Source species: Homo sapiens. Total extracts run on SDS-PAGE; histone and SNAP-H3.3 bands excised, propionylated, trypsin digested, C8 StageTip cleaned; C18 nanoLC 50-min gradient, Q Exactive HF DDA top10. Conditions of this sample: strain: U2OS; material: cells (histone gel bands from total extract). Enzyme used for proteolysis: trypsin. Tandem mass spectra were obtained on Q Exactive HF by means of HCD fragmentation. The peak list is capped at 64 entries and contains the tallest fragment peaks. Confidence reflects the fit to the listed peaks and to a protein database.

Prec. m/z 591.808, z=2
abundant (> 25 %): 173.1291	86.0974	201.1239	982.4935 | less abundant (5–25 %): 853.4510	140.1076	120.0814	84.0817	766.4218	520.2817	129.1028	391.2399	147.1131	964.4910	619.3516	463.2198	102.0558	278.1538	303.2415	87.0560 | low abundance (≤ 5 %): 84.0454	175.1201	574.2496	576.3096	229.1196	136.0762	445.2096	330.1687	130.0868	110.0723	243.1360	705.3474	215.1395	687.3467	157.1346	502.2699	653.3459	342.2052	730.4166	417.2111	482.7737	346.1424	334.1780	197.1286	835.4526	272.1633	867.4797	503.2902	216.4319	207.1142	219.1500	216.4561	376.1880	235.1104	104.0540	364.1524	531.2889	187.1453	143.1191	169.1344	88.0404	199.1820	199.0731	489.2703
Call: SLESFVELMK, probability 99%
Matched intensity: 79%; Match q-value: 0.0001; From protein: Keratin, type II cytoskeletal 80 (KRT80, Q6KB66)
Annotated peaks: 147.1131 y1, 278.1538 y2, 391.2399 y3, 520.2817 y4, 619.3516 y5, 766.4218 y6, 853.4510 y7, 982.4935 y8, 201.1239 b2, 330.1687 b3, 129.1028 y1-H2O, 130.0868 y1-NH3, 502.2699 y4-H2O, 964.4910 y8-H2O, 173.1291 a2, 207.1142 SF-CO internal, 215.1395 LE-CO internal, 229.1196 VE internal, 235.1104 SF internal, 243.1360 LE internal, 334.1780 SFV internal, 342.2052 VEL internal, 346.1424 ESF-H2O internal, 364.1524 ESF internal, 376.1880 FVE internal, 463.2198 ESFV internal, 489.2703 FVEL internal, 84.0454 imm E-H2O, 84.0817 imm K-NH3, 86.0974 imm L/I, 102.0558 imm E, 104.0540 imm M, 120.0814 imm F